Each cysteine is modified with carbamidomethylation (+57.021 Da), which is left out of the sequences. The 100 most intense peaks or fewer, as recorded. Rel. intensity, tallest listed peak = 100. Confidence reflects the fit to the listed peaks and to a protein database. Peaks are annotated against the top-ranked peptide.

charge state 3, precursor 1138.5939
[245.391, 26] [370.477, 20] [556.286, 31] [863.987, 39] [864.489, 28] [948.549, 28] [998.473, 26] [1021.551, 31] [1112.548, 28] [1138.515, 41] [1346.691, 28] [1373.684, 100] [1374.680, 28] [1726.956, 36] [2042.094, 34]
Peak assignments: y8 (948.549) | y16 (1726.956) | y16++ (863.987) | b9 (998.473) | b10++ (556.286) | b12 (1373.684) | y16++ M+1 (864.489) | b12 M+1 (1374.680)
Candidates, best first:
* GCDRVVPVDIYVPGCPPTAEALVYGVLQLQK (confidence 0.60)
* none of these (confidence 0.40)
Observed mass: 3412.760 Da

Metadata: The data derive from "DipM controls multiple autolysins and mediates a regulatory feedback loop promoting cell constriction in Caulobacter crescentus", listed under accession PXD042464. The sample was obtained from Caulobacter vibrioides. Recorded for this sample: strain: NA1000 derivative; material: cells; extract: anti-FLAG co-immunoprecipitation after formaldehyde crosslinking. The protein sample was treated with trypsin for digestion. For these measurements the instrument was Q Exactive Plus and fragmentation was done by HCD.